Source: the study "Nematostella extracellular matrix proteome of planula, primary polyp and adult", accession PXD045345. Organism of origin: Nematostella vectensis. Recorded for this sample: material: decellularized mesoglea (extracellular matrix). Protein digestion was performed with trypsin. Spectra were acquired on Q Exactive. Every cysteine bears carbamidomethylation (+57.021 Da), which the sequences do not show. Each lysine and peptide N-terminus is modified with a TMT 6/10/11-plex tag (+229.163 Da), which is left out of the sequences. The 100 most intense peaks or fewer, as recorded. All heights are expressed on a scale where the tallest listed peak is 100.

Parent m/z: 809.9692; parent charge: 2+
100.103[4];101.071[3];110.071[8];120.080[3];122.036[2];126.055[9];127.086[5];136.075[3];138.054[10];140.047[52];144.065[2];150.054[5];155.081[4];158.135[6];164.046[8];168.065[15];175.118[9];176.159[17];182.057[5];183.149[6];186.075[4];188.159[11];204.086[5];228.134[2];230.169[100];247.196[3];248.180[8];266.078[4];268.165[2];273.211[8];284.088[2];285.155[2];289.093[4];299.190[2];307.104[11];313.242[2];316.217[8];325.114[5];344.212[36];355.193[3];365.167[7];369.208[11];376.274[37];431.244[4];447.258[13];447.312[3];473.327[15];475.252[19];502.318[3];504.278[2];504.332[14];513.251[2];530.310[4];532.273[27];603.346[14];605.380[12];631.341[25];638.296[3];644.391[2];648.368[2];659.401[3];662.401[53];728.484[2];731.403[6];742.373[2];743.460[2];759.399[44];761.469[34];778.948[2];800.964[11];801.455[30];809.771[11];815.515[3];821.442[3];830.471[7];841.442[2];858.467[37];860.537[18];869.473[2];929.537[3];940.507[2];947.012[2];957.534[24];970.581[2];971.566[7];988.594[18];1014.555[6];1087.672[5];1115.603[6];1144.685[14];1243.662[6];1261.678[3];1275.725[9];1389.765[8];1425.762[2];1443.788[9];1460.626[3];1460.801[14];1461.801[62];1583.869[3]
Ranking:
#1 NMGVQVVGTQK | near certain, 99%
Mods: only the fixed ones
Theoretical neutral mass: 1617.9278 Da
Matched intensity: 60%
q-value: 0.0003
Protein: Guanylate kinase/L-type calcium channel beta subunit domain-containing protein (NEMVEDRAFT_v1g26196, A7SGN0)
Protein's organism: Nematostella vectensis
Measured neutral mass: 1617.924 Da
Peaks accounted for: 376.27: y_1 +K, 504.33: y_2 +Q, 605.38: y_3 +T, 662.40: y_4 +G, 761.47: y_5 +V, 860.54: y_6 +V, 988.59: y_7 +Q, 1087.67: y_8 +V, 1144.69: y_9 +G, 1275.73: y_10 +M, 344.21: b_1 +N, 475.25: b_2 +M, 532.27: b_3 +G, 631.34: b_4 +V, 759.40: b_5 +Q, 858.47: b_6 +V, 957.53: b_7 +V, 1014.56: b_8 +G, 1115.60: b_9 +T, 1243.66: b_10 +Q, 644.39: y_4-H2O, 743.46: y_5-H2O, 970.58: y_7-H2O, 971.57: y_7-NH3, 742.37: b_5-NH3, 841.44: b_6-NH3, 940.51: b_7-NH3, 316.22: a_1, 447.26: a_2, 504.28: a_3, 603.35: a_4, 731.40: a_5, 830.47: a_6, 929.54: a_7, 800.96: prec-H2O²⁺, 801.46: prec-NH3²⁺, 228.13: int VQ, 285.16: int GVQ, 101.07: imm Q, 230.17: tag ion